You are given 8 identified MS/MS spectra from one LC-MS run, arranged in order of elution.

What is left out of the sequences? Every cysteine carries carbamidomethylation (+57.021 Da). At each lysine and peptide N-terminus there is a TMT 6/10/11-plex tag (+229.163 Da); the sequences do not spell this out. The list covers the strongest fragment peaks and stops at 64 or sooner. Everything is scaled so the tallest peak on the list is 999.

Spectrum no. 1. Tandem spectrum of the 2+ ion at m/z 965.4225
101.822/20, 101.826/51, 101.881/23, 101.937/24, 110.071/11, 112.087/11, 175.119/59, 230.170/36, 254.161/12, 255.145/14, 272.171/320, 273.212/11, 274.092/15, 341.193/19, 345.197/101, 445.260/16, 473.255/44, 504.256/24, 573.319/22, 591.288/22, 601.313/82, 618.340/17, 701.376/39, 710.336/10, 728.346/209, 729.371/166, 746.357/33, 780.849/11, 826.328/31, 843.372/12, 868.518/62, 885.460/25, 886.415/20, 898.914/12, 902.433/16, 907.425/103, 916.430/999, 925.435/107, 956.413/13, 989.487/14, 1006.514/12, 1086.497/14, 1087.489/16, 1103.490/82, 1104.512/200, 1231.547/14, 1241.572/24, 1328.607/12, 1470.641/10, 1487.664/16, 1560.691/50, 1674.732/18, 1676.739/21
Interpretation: DQQQPYDHSYS[Phospho]PR
Match confidence: near certain
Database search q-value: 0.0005
Peak labels:
101.822/20 unassigned, 101.826/51 unassigned, 101.881/23 unassigned, 101.937/24 unassigned, 110.071/11 Imm-H, 112.087/11 Imm-R-17, 175.119/59 y1, 230.170/36 tag ion, 254.161/12 y2-18, 255.145/14 y2-17, 272.171/320 y2, 273.212/11 unassigned, 274.092/15 unassigned, 341.193/19 y3-98, 345.197/101 b1, 445.260/16 a2, 473.255/44 b2, 504.256/24 y4-98, 573.319/22 a3, 591.288/22 y5-98, 601.313/82 b3, 618.340/17 unassigned, 701.376/39 a4, 710.336/10 unassigned, 728.346/209 y6-98, 729.371/166 b4, 746.357/33 unassigned, 780.849/11 b11-98(2+), 826.328/31 y6, 843.372/12 y7-98, 868.518/62 unassigned, 885.460/25 unassigned, 886.415/20 unassigned, 898.914/12 unassigned, 902.433/16 unassigned, 907.425/103 unassigned, 916.430/999 p-98(2+), 925.435/107 unassigned, 956.413/13 p-18(2+), 989.487/14 b6, 1006.514/12 unassigned, 1086.497/14 b7-18, 1087.489/16 b7-17, 1103.490/82 y9-98, 1104.512/200 b7, 1231.547/14 y10-98, 1241.572/24 b8, 1328.607/12 b9, 1470.641/10 unassigned, 1487.664/16 y12-98, 1560.691/50 b11-98, 1674.732/18 unassigned, 1676.739/21 unassigned

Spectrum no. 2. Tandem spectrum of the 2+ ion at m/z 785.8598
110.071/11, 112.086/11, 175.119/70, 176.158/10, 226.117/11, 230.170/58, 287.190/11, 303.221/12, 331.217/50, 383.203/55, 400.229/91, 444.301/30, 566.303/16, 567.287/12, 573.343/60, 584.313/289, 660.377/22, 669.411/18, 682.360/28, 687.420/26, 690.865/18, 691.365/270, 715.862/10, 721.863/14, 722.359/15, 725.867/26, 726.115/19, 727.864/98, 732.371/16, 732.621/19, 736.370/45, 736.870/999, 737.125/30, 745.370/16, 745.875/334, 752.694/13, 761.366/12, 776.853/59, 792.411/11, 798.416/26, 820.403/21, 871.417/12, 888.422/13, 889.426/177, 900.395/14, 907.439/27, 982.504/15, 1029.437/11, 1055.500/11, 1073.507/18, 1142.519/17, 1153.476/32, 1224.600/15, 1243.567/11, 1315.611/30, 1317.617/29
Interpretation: TLESCS[Phospho]PSPQR
Match confidence: near certain
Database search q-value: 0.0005
Peak labels:
110.071/11 unassigned, 112.086/11 Imm-R-17, 175.119/70 y1, 176.158/10 unassigned, 226.117/11 internal PQ, 230.170/58 tag ion, 287.190/11 unassigned, 303.221/12 a1, 331.217/50 b1, 383.203/55 y3-17, 400.229/91 y3, 444.301/30 b2, 566.303/16 y5-18, 567.287/12 y5-17, 573.343/60 b3, 584.313/289 y5, 660.377/22 b4, 669.411/18 unassigned, 682.360/28 unassigned, 687.420/26 unassigned, 690.865/18 unassigned, 691.365/270 unassigned, 715.862/10 unassigned, 721.863/14 unassigned, 722.359/15 unassigned, 725.867/26 unassigned, 726.115/19 unassigned, 727.864/98 unassigned, 732.371/16 unassigned, 732.621/19 unassigned, 736.370/45 unassigned, 736.870/999 p-98(2+), 737.125/30 unassigned, 745.370/16 unassigned, 745.875/334 unassigned, 752.694/13 unassigned, 761.366/12 unassigned, 776.853/59 p-18(2+), 792.411/11 a5, 798.416/26 unassigned, 820.403/21 b5, 871.417/12 unassigned, 888.422/13 unassigned, 889.426/177 b6-98, 900.395/14 y8-98, 907.439/27 unassigned, 982.504/15 unassigned, 1029.437/11 y9-98, 1055.500/11 unassigned, 1073.507/18 b8-98, 1142.519/17 y10-98, 1153.476/32 b8-18, 1224.600/15 unassigned, 1243.567/11 unassigned, 1315.611/30 unassigned, 1317.617/29 unassigned

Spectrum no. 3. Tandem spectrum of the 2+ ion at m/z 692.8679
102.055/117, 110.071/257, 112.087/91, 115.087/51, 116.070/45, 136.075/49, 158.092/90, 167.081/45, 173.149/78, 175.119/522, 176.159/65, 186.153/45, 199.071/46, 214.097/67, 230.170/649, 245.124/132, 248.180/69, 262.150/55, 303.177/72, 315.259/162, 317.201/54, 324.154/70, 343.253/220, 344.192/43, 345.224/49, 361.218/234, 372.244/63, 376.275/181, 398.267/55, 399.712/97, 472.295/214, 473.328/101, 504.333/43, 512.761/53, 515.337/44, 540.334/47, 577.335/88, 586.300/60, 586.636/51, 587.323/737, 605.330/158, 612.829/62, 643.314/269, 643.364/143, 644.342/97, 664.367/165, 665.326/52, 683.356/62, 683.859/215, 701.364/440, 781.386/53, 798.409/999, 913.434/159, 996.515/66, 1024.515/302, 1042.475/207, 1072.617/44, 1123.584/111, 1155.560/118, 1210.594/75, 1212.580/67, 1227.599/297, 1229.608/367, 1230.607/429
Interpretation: LEDGGPPEVSR
Match confidence: near certain
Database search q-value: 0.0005
Peak labels:
102.055/117 Imm-E, 110.071/257 unassigned, 112.087/91 Imm-R-17, 115.087/51 unassigned, 116.070/45 unassigned, 136.075/49 unassigned, 158.092/90 y1-17, 167.081/45 unassigned, 173.149/78 unassigned, 175.119/522 y1, 176.159/65 unassigned, 186.153/45 unassigned, 199.071/46 unassigned, 214.097/67 unassigned, 230.170/649 tag ion, 245.124/132 y2-17, 248.180/69 unassigned, 262.150/55 y2, 303.177/72 unassigned, 315.259/162 a1, 317.201/54 unassigned, 324.154/70 internal PPE, 343.253/220 b1, 344.192/43 y3-17, 345.224/49 unassigned, 361.218/234 y3, 372.244/63 unassigned, 376.275/181 unassigned, 398.267/55 unassigned, 399.712/97 unassigned, 472.295/214 b2, 473.328/101 unassigned, 504.333/43 unassigned, 512.761/53 unassigned, 515.337/44 unassigned, 540.334/47 unassigned, 577.335/88 unassigned, 586.300/60 unassigned, 586.636/51 unassigned, 587.323/737 b3, 605.330/158 unassigned, 612.829/62 unassigned, 643.314/269 unassigned, 643.364/143 unassigned, 644.342/97 b4, 664.367/165 unassigned, 665.326/52 unassigned, 683.356/62 b5-18, 683.859/215 p-18(2+), 701.364/440 b5, 781.386/53 y8-17, 798.409/999 unassigned, 913.434/159 y9, 996.515/66 a8, 1024.515/302 b8, 1042.475/207 y10, 1072.617/44 unassigned, 1123.584/111 b9, 1155.560/118 unassigned, 1210.594/75 unassigned, 1212.580/67 unassigned, 1227.599/297 unassigned, 1229.608/367 unassigned, 1230.607/429 unassigned

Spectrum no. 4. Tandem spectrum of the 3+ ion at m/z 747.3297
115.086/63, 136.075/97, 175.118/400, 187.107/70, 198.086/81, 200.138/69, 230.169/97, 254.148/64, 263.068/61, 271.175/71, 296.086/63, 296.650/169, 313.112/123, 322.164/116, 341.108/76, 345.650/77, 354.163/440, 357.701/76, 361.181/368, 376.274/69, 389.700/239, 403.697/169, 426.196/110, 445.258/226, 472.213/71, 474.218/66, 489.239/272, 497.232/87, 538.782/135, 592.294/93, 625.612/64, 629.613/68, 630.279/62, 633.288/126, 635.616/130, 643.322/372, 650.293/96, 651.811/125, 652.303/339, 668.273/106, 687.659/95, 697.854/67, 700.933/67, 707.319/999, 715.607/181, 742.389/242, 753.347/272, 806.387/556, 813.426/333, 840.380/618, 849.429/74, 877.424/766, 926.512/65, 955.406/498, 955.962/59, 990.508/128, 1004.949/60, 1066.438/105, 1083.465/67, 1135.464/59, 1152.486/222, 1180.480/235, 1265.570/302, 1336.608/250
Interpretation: SQM[Oxidation]DVALS[Phospho]QDSTYQGER
Match confidence: near certain
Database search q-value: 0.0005
Peak labels:
115.086/63 unassigned, 136.075/97 Imm-Y, 175.118/400 y1, 187.107/70 unassigned, 198.086/81 unassigned, 200.138/69 unassigned, 230.169/97 tag ion, 254.148/64 unassigned, 263.068/61 internal M[Oxidation]D, 271.175/71 unassigned, 296.086/63 unassigned, 296.650/169 unassigned, 313.112/123 unassigned, 322.164/116 unassigned, 341.108/76 unassigned, 345.650/77 unassigned, 354.163/440 unassigned, 357.701/76 unassigned, 361.181/368 y3, 376.274/69 unassigned, 389.700/239 unassigned, 403.697/169 unassigned, 426.196/110 unassigned, 445.258/226 b2, 472.213/71 y4-17, 474.218/66 unassigned, 489.239/272 y4, 497.232/87 unassigned, 538.782/135 unassigned, 592.294/93 b3, 625.612/64 unassigned, 629.613/68 unassigned, 630.279/62 unassigned, 633.288/126 y11-98(2+), 635.616/130 unassigned, 643.322/372 b4-64, 650.293/96 unassigned, 651.811/125 unassigned, 652.303/339 y5, 668.273/106 unassigned, 687.659/95 unassigned, 697.854/67 unassigned, 700.933/67 unassigned, 707.319/999 b4, 715.607/181 unassigned, 742.389/242 b5-64, 753.347/272 y6, 806.387/556 b5, 813.426/333 b6-64, 840.380/618 y7, 849.429/74 a6, 877.424/766 b6, 926.512/65 b7-64, 955.406/498 y8, 955.962/59 unassigned, 990.508/128 b7, 1004.949/60 unassigned, 1066.438/105 y9-17, 1083.465/67 y9, 1135.464/59 unassigned, 1152.486/222 y10-98, 1180.480/235 unassigned, 1265.570/302 y11-98, 1336.608/250 y12-98

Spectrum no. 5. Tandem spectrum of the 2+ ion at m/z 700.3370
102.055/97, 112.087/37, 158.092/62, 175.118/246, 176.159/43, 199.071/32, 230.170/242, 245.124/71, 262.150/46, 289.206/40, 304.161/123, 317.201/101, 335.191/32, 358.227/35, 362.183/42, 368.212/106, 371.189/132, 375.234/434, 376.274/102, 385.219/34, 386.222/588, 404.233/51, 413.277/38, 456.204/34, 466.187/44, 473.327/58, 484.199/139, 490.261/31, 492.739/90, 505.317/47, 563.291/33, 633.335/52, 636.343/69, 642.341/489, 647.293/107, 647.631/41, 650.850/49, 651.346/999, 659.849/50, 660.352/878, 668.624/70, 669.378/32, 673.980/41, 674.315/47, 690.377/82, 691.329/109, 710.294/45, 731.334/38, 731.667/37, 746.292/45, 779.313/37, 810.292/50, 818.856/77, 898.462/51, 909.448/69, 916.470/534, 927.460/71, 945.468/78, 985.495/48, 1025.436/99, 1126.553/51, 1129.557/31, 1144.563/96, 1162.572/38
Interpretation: SS[Phospho]PESLDLSR
Match confidence: near certain
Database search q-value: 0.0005
Peak labels:
102.055/97 Imm-E, 112.087/37 Imm-R-17, 158.092/62 y1-17, 175.118/246 y1, 176.159/43 unassigned, 199.071/32 unassigned, 230.170/242 tag ion, 245.124/71 y2-17, 262.150/46 y2, 289.206/40 a1, 304.161/123 unassigned, 317.201/101 b1, 335.191/32 unassigned, 358.227/35 unassigned, 362.183/42 unassigned, 368.212/106 unassigned, 371.189/132 unassigned, 375.234/434 y3, 376.274/102 unassigned, 385.219/34 unassigned, 386.222/588 b2-98, 404.233/51 unassigned, 413.277/38 unassigned, 456.204/34 a2, 466.187/44 b2-18, 473.327/58 unassigned, 484.199/139 b2, 490.261/31 y4, 492.739/90 unassigned, 505.317/47 unassigned, 563.291/33 unassigned, 633.335/52 unassigned, 636.343/69 unassigned, 642.341/489 unassigned, 647.293/107 unassigned, 647.631/41 unassigned, 650.850/49 unassigned, 651.346/999 p-98(2+), 659.849/50 unassigned, 660.352/878 unassigned, 668.624/70 unassigned, 669.378/32 unassigned, 673.980/41 unassigned, 674.315/47 unassigned, 690.377/82 y6, 691.329/109 p-18(2+), 710.294/45 b4, 731.334/38 unassigned, 731.667/37 unassigned, 746.292/45 unassigned, 779.313/37 b5-18, 810.292/50 unassigned, 818.856/77 unassigned, 898.462/51 y8-18, 909.448/69 unassigned, 916.470/534 y8, 927.460/71 b7-98, 945.468/78 unassigned, 985.495/48 y9-98, 1025.436/99 b7, 1126.553/51 unassigned, 1129.557/31 unassigned, 1144.563/96 unassigned, 1162.572/38 unassigned

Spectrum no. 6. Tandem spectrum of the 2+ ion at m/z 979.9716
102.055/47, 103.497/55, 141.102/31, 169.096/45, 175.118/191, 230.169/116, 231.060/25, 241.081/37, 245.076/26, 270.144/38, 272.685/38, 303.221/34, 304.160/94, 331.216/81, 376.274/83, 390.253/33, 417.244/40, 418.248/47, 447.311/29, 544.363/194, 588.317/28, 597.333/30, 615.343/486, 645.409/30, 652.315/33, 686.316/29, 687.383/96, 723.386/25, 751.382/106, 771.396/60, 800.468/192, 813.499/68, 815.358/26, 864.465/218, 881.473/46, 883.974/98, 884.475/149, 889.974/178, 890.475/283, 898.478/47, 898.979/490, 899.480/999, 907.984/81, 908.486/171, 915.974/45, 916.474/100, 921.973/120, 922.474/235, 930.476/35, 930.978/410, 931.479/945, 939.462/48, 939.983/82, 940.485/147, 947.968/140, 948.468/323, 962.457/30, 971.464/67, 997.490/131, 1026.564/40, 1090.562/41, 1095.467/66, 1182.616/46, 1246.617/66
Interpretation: TSM[Oxidation]SVIPESS[Phospho]PTLER
Match confidence: very likely
Alternative assignments: TSM[Oxidation]SVIPES[Phospho]SPTLER [long shot]
Peak labels under the best match:
102.055/47 Imm-E, 103.497/55 unassigned, 141.102/31 unassigned, 169.096/45 unassigned, 175.118/191 y1, 230.169/116 tag ion, 231.060/25 unassigned, 241.081/37 unassigned, 245.076/26 unassigned, 270.144/38 unassigned, 272.685/38 unassigned, 303.221/34 a1, 304.160/94 y2, 331.216/81 b1, 376.274/83 unassigned, 390.253/33 a2, 417.244/40 y3, 418.248/47 b2, 447.311/29 unassigned, 544.363/194 unassigned, 588.317/28 b4-64, 597.333/30 y5-18, 615.343/486 y5, 645.409/30 unassigned, 652.315/33 b4, 686.316/29 unassigned, 687.383/96 b5-64, 723.386/25 a5, 751.382/106 b5, 771.396/60 y7-98, 800.468/192 b6-64, 813.499/68 unassigned, 815.358/26 unassigned, 864.465/218 b6, 881.473/46 unassigned, 883.974/98 unassigned, 884.475/149 unassigned, 889.974/178 unassigned, 890.475/283 unassigned, 898.478/47 unassigned, 898.979/490 unassigned, 899.480/999 unassigned, 907.984/81 unassigned, 908.486/171 unassigned, 915.974/45 unassigned, 916.474/100 unassigned, 921.973/120 unassigned, 922.474/235 unassigned, 930.476/35 unassigned, 930.978/410 p-98(2+), 931.479/945 unassigned, 939.462/48 unassigned, 939.983/82 unassigned, 940.485/147 unassigned, 947.968/140 p-64(2+), 948.468/323 unassigned, 962.457/30 unassigned, 971.464/67 unassigned, 997.490/131 y9-98, 1026.564/40 b8-64, 1090.562/41 b8, 1095.467/66 y9, 1182.616/46 unassigned, 1246.617/66 b10-98

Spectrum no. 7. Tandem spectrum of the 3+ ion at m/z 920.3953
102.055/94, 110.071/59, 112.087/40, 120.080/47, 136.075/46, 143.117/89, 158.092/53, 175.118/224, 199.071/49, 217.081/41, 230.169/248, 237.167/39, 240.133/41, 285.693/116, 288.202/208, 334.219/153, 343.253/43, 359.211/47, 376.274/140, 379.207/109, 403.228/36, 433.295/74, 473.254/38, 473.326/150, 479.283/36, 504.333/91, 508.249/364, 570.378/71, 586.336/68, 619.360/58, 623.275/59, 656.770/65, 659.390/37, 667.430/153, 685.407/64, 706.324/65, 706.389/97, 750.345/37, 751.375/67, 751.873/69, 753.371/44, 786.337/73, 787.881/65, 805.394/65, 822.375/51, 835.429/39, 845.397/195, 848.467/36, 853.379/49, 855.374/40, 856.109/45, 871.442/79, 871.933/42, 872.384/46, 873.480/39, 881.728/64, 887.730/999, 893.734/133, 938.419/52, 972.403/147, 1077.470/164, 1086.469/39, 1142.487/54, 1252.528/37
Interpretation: ENLVYNEREES[Phospho]DGEYDEFGR
Match confidence: near certain
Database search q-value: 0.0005
Peak labels:
102.055/94 Imm-E, 110.071/59 unassigned, 112.087/40 Imm-R-17, 120.080/47 Imm-F, 136.075/46 Imm-Y, 143.117/89 unassigned, 158.092/53 y1-17, 175.118/224 y1, 199.071/49 unassigned, 217.081/41 unassigned, 230.169/248 tag ion, 237.167/39 unassigned, 240.133/41 unassigned, 285.693/116 unassigned, 288.202/208 unassigned, 334.219/153 unassigned, 343.253/43 unassigned, 359.211/47 b1, 376.274/140 unassigned, 379.207/109 y3, 403.228/36 unassigned, 433.295/74 unassigned, 473.254/38 b2, 473.326/150 unassigned, 479.283/36 unassigned, 504.333/91 unassigned, 508.249/364 y4, 570.378/71 unassigned, 586.336/68 b3, 619.360/58 unassigned, 623.275/59 y5, 656.770/65 unassigned, 659.390/37 unassigned, 667.430/153 unassigned, 685.407/64 b4, 706.324/65 unassigned, 706.389/97 unassigned, 750.345/37 unassigned, 751.375/67 unassigned, 751.873/69 unassigned, 753.371/44 b10(2+), 786.337/73 y6, 787.881/65 b11-98(2+), 805.394/65 unassigned, 822.375/51 unassigned, 835.429/39 unassigned, 845.397/195 b12-98(2+), 848.467/36 b5, 853.379/49 unassigned, 855.374/40 unassigned, 856.109/45 unassigned, 871.442/79 unassigned, 871.933/42 unassigned, 872.384/46 unassigned, 873.480/39 unassigned, 881.728/64 unassigned, 887.730/999 p-98(3+), 893.734/133 unassigned, 938.419/52 b14-98(2+), 972.403/147 y8, 1077.470/164 b16-98(2+), 1086.469/39 unassigned, 1142.487/54 unassigned, 1252.528/37 unassigned

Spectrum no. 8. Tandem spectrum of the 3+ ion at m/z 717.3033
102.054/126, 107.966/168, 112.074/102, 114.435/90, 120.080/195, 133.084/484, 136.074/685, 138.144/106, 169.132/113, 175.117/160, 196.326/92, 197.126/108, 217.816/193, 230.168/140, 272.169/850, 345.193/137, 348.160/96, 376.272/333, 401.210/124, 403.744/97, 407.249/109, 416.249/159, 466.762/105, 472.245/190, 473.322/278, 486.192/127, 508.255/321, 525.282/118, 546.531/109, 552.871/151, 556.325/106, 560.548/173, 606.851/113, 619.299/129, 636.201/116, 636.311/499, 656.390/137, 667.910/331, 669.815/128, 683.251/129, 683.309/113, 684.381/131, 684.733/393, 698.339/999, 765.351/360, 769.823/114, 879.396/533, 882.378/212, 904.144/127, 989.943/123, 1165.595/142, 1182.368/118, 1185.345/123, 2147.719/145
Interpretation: DYQENYQS[Phospho]DPEAEPR
Match confidence: very likely
Peak labels:
102.054/126 Imm-E, 107.966/168 unassigned, 112.074/102 unassigned, 114.435/90 unassigned, 120.080/195 unassigned, 133.084/484 unassigned, 136.074/685 Imm-Y, 138.144/106 unassigned, 169.132/113 unassigned, 175.117/160 y1, 196.326/92 unassigned, 197.126/108 unassigned, 217.816/193 unassigned, 230.168/140 tag ion, 272.169/850 y2, 345.193/137 b1, 348.160/96 unassigned, 376.272/333 unassigned, 401.210/124 y3, 403.744/97 unassigned, 407.249/109 unassigned, 416.249/159 unassigned, 466.762/105 unassigned, 472.245/190 y4, 473.322/278 unassigned, 486.192/127 unassigned, 508.255/321 b2, 525.282/118 unassigned, 546.531/109 unassigned, 552.871/151 unassigned, 556.325/106 unassigned, 560.548/173 unassigned, 606.851/113 unassigned, 619.299/129 unassigned, 636.201/116 unassigned, 636.311/499 b3, 656.390/137 unassigned, 667.910/331 unassigned, 669.815/128 unassigned, 683.251/129 unassigned, 683.309/113 unassigned, 684.381/131 unassigned, 684.733/393 unassigned, 698.339/999 y6, 765.351/360 b4, 769.823/114 unassigned, 879.396/533 b5, 882.378/212 y8-98, 904.144/127 unassigned, 989.943/123 unassigned, 1165.595/142 unassigned, 1182.368/118 unassigned, 1185.345/123 unassigned, 2147.719/145 unassigned

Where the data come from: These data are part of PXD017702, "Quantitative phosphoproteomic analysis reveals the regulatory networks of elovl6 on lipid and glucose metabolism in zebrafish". The sample was sourced from Danio rerio. Sample details: material: liver; extract: IMAC phosphopeptide enrichment; tmt mix: wild type and elovl6 knockout livers. The protease used was trypsin. MS2 spectra: HCD, acquired on Q Exactive Plus.